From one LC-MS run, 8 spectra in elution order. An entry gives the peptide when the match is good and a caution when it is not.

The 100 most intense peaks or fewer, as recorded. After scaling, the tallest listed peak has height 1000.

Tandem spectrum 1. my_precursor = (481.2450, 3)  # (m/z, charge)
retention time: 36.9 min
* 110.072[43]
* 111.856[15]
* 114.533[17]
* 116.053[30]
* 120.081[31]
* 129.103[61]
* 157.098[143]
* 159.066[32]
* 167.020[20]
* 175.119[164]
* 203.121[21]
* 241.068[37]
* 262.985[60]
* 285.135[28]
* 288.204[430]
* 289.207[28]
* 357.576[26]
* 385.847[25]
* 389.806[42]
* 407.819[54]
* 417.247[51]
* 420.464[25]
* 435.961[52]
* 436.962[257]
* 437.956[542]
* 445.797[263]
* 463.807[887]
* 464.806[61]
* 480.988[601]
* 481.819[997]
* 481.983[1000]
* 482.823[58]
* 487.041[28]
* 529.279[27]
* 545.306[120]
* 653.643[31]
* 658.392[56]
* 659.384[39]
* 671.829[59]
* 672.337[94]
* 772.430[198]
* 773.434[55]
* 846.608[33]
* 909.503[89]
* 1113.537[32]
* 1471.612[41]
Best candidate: VGN[+0.9840]NFHNLQEIR
Probability: 50%
Alternatives: VGNN[+0.9840]FHNLQEIR, probability 45%
From protein: Anaphase-promoting complex subunit 10 (ANAPC10, Q9UM13)
Assigned peaks for the first candidate: 110.07 imm H, 120.08 imm F, 129.10 a2, 157.10 b2, 175.12 y1, 288.20 y2, 289.21 y2 isotope, 417.25 y3, 545.31 y4, 658.39 y5, 671.83 y11²⁺, 672.34 y11²⁺ isotope, 772.43 y6, 773.43 y6 isotope

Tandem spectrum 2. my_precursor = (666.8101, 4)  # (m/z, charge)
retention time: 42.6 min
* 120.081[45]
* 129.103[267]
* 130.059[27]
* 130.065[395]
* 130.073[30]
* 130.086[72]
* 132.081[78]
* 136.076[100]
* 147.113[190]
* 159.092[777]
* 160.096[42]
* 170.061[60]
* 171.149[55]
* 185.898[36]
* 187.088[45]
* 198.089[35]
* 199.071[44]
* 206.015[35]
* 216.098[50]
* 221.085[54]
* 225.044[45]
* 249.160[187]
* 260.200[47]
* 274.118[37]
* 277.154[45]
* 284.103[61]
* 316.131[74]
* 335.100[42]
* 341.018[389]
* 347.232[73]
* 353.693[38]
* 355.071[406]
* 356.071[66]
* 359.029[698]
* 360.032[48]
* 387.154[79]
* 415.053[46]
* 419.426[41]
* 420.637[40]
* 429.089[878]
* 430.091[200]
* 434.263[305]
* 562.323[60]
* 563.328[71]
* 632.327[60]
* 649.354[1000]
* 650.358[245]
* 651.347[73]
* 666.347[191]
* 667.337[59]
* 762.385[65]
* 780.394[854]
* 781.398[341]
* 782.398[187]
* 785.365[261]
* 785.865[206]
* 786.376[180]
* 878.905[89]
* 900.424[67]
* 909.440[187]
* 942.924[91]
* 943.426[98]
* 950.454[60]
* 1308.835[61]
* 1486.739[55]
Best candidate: YLKDESGFKDPSSDWEMSQSSIK
Probability: 90%
Alternatives: none
From protein: Cell division cycle protein 16 homolog (CDC16, Q13042)
Assigned peaks: 120.08 imm F, 129.10 y1-H2O, 130.09 y1-NH3, 136.08 imm Y, 147.11 y1, 159.09 imm W, 160.10 imm W isotope, 198.09 int(SQ-H2O), 216.10 int(SQ), 249.16 a2, 260.20 y2, 277.15 b2, 316.13 int(WE), 347.23 y3, 387.15 int(DPSS), 434.26 y4, 562.32 y5, 632.33 y6-NH3, 649.35 y6, 650.36 y6 isotope, 762.39 y7-H2O, 780.39 y7, 781.40 y7 isotope, 782.40 y7 2nd isotope, 785.37 b14²⁺, 785.87 b14²⁺ isotope, 909.44 y8, 942.92 b16²⁺, 943.43 b16²⁺ isotope

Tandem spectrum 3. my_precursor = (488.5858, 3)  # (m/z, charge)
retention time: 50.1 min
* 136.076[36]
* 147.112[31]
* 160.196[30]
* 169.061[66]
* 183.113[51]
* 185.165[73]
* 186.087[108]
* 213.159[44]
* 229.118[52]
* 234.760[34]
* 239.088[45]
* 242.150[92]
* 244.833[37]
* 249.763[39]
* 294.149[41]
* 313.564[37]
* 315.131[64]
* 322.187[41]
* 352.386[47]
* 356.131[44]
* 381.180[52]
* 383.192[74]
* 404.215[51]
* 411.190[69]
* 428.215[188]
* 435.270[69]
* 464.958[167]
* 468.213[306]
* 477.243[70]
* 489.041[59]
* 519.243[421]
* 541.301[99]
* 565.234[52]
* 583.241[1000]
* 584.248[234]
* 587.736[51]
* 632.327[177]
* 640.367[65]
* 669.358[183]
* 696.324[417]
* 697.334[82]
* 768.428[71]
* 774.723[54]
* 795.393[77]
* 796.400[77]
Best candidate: ANELLQVIDSSM[+15.9949]K
Probability: 99%
Alternatives: none
From protein: Anaphase-promoting complex subunit 4 (ANAPC4, Q9UJX5)
Assigned peaks: 147.11 y1, 169.06 b2-NH3, 185.17 int(VI-CO), 186.09 b2, 213.16 int(VI), 229.12 int(ID), 242.15 int(LQ), 294.15 y2, 315.13 b3, 381.18 y3, 404.22 y4-CH4SO, 411.19 b4-NH3, 428.22 b4, 468.21 y4, 519.24 y5-CH4SO, 541.30 b5, 565.23 y5-H2O, 583.24 y5, 584.25 y5 isotope, 632.33 y6-CH4SO, 669.36 b6, 696.32 y6, 697.33 y6 isotope, 768.43 b7, 795.39 y7, 796.40 y7 isotope

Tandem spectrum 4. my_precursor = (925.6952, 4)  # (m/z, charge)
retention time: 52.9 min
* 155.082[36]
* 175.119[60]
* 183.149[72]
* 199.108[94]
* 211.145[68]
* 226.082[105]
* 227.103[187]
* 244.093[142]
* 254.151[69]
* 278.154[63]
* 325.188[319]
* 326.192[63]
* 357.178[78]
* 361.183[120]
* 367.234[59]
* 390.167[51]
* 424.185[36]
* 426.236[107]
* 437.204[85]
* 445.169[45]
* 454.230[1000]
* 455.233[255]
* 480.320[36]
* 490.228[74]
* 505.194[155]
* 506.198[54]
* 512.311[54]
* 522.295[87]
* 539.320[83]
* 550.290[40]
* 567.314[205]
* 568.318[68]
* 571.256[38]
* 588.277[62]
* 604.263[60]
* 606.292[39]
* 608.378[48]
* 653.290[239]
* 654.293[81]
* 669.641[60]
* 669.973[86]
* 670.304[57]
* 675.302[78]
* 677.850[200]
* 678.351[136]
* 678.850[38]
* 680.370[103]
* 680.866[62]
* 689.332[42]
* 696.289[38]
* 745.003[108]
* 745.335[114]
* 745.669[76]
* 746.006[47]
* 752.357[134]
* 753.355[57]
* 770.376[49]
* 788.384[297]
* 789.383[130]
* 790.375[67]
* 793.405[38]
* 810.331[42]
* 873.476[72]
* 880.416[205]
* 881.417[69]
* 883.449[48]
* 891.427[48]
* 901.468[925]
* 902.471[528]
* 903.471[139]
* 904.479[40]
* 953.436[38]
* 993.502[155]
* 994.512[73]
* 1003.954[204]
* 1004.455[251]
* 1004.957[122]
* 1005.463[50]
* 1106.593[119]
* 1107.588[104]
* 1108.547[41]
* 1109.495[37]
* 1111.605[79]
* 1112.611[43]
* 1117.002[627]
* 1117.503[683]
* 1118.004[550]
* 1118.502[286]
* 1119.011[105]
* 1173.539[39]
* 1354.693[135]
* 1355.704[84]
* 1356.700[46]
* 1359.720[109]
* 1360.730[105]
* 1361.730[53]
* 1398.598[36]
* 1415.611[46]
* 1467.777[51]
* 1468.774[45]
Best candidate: LPYEDVAIPLNELPEPEQDNGGTTESVKEQEMK
Probability: 90%
Alternatives: none
From protein: Anaphase-promoting complex subunit 13 (ANAPC13, Q9BS18)
Assigned peaks: 183.15 a2, 211.15 b2, 278.15 y2, 325.19 int(PLN), 326.19 int(PLN) isotope, 357.18 int(LNE), 390.17 y3-NH3, 454.23 int(PLNE), 455.23 int(PLNE) isotope, 505.19 int(PYED), 506.20 int(PYED) isotope, 567.31 int(PLNEL), 568.32 int(PLNEL) isotope, 604.26 int(PYEDV), 669.64 y18³⁺, 669.97 y18³⁺ isotope, 670.30 y18³⁺ 2nd isotope, 675.30 int(PYEDVA), 696.29 int(PEPEQD), 745.00 y20³⁺, 745.34 y20³⁺ isotope, 745.67 y20³⁺ 2nd isotope, 746.01 y20³⁺ 3rd isotope, 770.38 b7-H2O, 788.38 b7, 789.38 b7 isotope, 873.48 a8, 901.47 b8, 902.47 b8 isotope, 903.47 b8 2nd isotope, 904.48 b8 3rd isotope, 1003.95 y18²⁺, 1004.46 y18²⁺ isotope, 1004.96 y18²⁺ 2nd isotope, 1005.46 y18²⁺ 3rd isotope, 1111.61 b10, 1112.61 b10 isotope, 1117.00 y20²⁺, 1117.50 y20²⁺ isotope, 1118.00 y20²⁺ 2nd isotope, 1118.50 y20²⁺ 3rd isotope, 1173.54 y21²⁺, 1354.69 b12, 1355.70 b12 isotope, 1356.70 b12 2nd isotope, 1467.78 b13, 1468.77 b13 isotope

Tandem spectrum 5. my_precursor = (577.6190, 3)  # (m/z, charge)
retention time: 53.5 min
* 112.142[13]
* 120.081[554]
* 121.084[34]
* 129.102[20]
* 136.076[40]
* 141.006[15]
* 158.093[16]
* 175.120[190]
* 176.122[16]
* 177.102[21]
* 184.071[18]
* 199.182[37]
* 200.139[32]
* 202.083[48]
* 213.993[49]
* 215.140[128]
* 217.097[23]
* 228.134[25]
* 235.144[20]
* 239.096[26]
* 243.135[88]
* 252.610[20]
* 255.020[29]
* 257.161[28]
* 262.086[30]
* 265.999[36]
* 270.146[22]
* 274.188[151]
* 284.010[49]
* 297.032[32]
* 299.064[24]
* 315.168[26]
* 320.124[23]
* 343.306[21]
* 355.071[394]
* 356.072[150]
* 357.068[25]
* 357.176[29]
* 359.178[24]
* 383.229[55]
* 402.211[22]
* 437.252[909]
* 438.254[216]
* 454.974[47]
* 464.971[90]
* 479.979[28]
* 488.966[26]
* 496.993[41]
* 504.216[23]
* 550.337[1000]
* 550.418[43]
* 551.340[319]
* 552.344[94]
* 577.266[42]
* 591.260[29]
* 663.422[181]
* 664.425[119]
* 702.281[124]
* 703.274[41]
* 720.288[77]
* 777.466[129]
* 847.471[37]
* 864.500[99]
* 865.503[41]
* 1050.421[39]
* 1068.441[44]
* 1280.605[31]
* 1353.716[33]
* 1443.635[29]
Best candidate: IENM[+15.9949]DTFSNLLYVR
Probability: 99%
Alternatives: none
From protein: Cell division cycle protein 23 homolog (CDC23, Q9UJX2)
Assigned peaks: 120.08 imm F, 121.08 imm F isotope, 136.08 imm Y, 158.09 y1-NH3, 175.12 y1, 176.12 y1 isotope, 184.07 int(SN-H2O), 200.14 int(NL-CO), 202.08 int(SN), 215.14 a2, 228.13 int(NL), 243.14 b2, 257.16 y2-NH3, 262.09 int(NM[+15.9949]), 274.19 y2, 315.17 int(SNL), 357.18 b3, 437.25 y3, 438.25 y3 isotope, 504.22 b4, 550.34 y4, 551.34 y4 isotope, 552.34 y4 2nd isotope, 663.42 y5, 664.43 y5 isotope, 702.28 b6-H2O, 720.29 b6, 777.47 y6, 847.47 y7-NH3, 864.50 y7, 865.50 y7 isotope, 1050.42 b9-H2O, 1068.44 b9

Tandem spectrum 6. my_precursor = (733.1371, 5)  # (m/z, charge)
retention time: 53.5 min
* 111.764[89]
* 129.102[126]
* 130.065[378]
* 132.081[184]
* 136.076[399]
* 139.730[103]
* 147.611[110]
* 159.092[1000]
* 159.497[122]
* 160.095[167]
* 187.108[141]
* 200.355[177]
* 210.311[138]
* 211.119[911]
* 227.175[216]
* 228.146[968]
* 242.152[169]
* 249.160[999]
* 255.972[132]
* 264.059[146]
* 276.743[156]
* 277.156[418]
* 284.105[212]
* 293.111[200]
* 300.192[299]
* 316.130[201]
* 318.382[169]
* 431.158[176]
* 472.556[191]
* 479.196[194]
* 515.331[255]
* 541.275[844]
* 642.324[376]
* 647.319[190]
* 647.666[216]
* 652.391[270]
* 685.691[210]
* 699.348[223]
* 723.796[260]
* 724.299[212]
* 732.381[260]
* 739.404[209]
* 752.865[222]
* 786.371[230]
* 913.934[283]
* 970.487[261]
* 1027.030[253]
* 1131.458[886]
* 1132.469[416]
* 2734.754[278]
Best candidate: ARPSETGSDDDWEYLLNSDYHQN[+0.9840]VESHLLNR
Probability: 35%
Alternatives: ARPSETGSDDDWEYLLN[+0.9840]SDYHQNVESHLLNR, probability 30%; ARPSETGSDDDWEYLLNSDYHQ[+0.9840]NVESHLLNR, probability 20%
From protein: Anaphase-promoting complex subunit 1 (ANAPC1, Q9H1A4)
Assigned peaks for the first candidate: 136.08 imm Y, 159.09 imm W, 160.10 imm W isotope, 211.12 b2-NH3, 227.18 int(LL), 228.15 b2, 249.16 int(YL-CO), 277.16 int(YL), 316.13 int(WE), 431.16 int(DWE), 479.20 int(WEY), 515.33 y4, 541.28 b5, 642.32 b6, 647.32 y16³⁺, 652.39 y5, 699.35 b7, 723.80 b13²⁺, 724.30 b13²⁺ isotope, 786.37 b8, 913.93 y15²⁺, 970.49 y16²⁺, 1027.03 y17²⁺, 1131.46 b11, 1132.47 b11 isotope

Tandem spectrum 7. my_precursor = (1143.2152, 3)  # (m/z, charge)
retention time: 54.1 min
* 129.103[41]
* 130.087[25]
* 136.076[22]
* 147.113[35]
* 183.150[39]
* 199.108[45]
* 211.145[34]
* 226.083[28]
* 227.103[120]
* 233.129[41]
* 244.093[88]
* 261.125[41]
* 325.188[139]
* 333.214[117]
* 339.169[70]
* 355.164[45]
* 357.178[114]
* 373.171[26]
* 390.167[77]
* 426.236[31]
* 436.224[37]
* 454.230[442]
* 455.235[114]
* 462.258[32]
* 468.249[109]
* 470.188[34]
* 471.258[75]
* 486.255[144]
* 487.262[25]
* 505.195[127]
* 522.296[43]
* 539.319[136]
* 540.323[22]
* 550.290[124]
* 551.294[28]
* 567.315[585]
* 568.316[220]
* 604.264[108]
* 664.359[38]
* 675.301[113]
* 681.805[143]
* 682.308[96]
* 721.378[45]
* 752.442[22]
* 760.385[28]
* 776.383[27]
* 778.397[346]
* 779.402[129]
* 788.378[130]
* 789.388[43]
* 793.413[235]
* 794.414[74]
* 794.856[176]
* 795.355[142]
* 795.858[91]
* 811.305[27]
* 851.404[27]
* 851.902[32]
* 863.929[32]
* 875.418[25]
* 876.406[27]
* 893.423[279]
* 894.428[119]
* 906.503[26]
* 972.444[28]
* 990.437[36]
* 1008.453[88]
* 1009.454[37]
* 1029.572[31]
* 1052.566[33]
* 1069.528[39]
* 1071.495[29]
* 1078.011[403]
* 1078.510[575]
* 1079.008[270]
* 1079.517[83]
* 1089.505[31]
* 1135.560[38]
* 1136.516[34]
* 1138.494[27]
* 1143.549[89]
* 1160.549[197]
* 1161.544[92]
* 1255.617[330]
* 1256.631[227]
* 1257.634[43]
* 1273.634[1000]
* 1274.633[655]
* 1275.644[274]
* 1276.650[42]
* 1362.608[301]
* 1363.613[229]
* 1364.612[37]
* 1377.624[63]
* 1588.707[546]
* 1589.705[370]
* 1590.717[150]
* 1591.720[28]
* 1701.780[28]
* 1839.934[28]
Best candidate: EDKLPYEDVAIPLNELPEPEQDN[+0.9840]GGTTESVK
Probability: 99%
Alternatives: none
From protein: Anaphase-promoting complex subunit 13 (ANAPC13, Q9BS18)
Assigned peaks: 129.10 y1-H2O, 130.09 y1-NH3, 136.08 imm Y, 147.11 y1, 183.15 int(LP-CO), 199.11 int(PE-CO), 211.15 int(LP), 226.08 int(NE-H2O), 227.10 int(PE), 233.13 int(PY-CO), 244.09 int(NE), 261.13 int(PY), 325.19 int(PLN), 333.21 y3, 339.17 int(LNE-H2O), 355.16 b3-H2O, 357.18 int(LNE), 373.17 b3, 390.17 int(PYE), 454.23 int(PLNE), 455.24 int(PLNE) isotope, 462.26 y4, 468.25 b4-H2O, 470.19 int(PEQD), 486.26 b4, 487.26 b4 isotope, 505.20 int(PYED), 567.32 int(PLNEL), 568.32 int(PLNEL) isotope, 604.26 int(PYEDV), 664.36 y6, 675.30 int(PYEDVA), 681.81 y13²⁺, 682.31 y13²⁺ isotope, 721.38 y7, 760.39 y8-H2O, 778.40 y8, 779.40 y8 isotope, 794.86 y15²⁺, 795.36 y15²⁺ isotope, 795.86 y15²⁺ 2nd isotope, 851.40 y16²⁺, 851.90 y16²⁺ isotope, 863.93 b15²⁺, 875.42 b7, 876.41 y9-NH3, 893.42 y9, 894.43 y9 isotope, 972.44 b8-H2O, 990.44 b8, 1008.45 y10, 1009.45 y10 isotope, 1071.50 b9-H2O, 1078.01 y20²⁺, 1078.51 y20²⁺ isotope, 1079.01 y20²⁺ 2nd isotope, 1079.52 y20²⁺ 3rd isotope, 1089.51 b9, 1136.52 y11, 1160.55 b10, 1161.54 b10 isotope, 1255.62 b11-H2O, 1256.63 b11-H2O isotope, 1257.63 b11-H2O 2nd isotope, 1273.63 b11, 1274.63 b11 isotope, 1275.64 b11 2nd isotope, 1276.65 b11 3rd isotope, 1362.61 y13, 1363.61 y13 isotope, 1364.61 y13 2nd isotope, 1588.71 y15, 1589.71 y15 isotope, 1590.72 y15 2nd isotope, 1591.72 y15 3rd isotope, 1701.78 y16, 1839.93 b16

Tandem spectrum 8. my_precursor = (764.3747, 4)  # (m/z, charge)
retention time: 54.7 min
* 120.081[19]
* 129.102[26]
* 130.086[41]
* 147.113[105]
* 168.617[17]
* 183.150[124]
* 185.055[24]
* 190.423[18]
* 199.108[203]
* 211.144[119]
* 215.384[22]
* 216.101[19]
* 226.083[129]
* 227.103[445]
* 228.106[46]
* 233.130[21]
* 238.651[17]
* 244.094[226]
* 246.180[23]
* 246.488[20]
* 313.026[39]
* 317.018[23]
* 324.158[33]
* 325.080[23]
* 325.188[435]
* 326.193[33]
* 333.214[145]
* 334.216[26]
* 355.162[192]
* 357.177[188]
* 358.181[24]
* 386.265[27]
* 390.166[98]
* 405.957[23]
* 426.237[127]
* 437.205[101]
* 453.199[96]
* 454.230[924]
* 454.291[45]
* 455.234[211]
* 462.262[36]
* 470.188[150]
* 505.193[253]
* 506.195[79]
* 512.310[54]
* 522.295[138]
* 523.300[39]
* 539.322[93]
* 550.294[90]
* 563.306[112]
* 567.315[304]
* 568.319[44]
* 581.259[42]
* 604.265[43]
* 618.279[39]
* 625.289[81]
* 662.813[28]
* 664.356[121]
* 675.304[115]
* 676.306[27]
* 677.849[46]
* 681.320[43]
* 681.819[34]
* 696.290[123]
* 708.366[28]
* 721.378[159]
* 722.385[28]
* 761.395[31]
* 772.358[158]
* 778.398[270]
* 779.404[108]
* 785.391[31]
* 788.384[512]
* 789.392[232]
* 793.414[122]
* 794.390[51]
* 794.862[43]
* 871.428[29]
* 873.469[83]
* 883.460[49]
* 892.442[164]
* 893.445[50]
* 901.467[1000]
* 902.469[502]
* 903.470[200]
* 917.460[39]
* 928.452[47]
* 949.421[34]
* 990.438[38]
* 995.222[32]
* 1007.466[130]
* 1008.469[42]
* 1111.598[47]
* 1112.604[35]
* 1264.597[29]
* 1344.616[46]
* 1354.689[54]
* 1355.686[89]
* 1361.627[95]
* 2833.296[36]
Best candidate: LPYEDVAIPLNELPEPEQDNGGTTESVK
Probability: 99%
Alternatives: none
From protein: Anaphase-promoting complex subunit 13 (ANAPC13, Q9BS18)
Assigned peaks: 129.10 y1-H2O, 130.09 y1-NH3, 147.11 y1, 183.15 a2, 211.14 b2, 246.18 y2, 324.16 int(PEP), 325.19 int(PLN), 326.19 int(PLN) isotope, 333.21 y3, 334.22 y3 isotope, 355.16 int(PEQ), 357.18 int(LNE), 358.18 int(LNE) isotope, 390.17 int(PYE), 453.20 int(PEPE), 454.23 int(PLNE), 455.23 int(PLNE) isotope, 462.26 y4, 470.19 int(PEQD), 505.19 int(PYED), 506.20 int(PYED) isotope, 563.31 y5, 567.32 int(PLNEL), 568.32 int(PLNEL) isotope, 581.26 int(PEPEQ), 604.27 int(PYEDV), 618.28 b5, 664.36 y6, 675.30 int(PYEDVA), 676.31 int(PYEDVA) isotope, 681.32 y13²⁺, 681.82 y13²⁺ isotope, 696.29 int(PEPEQD), 721.38 y7, 722.39 y7 isotope, 778.40 y8, 779.40 y8 isotope, 788.38 b7, 789.39 b7 isotope, 883.46 b8-H2O, 892.44 y9, 893.45 y9 isotope, 901.47 b8, 902.47 b8 isotope, 903.47 b8 2nd isotope, 990.44 y10-NH3, 1007.47 y10, 1008.47 y10 isotope, 1111.60 b10, 1112.60 b10 isotope, 1344.62 y13-NH3, 1354.69 b12, 1361.63 y13

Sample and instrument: Sample source (organism): Homo sapiens. Digestion of the proteins employed trypsin. Fragmentation | HCD.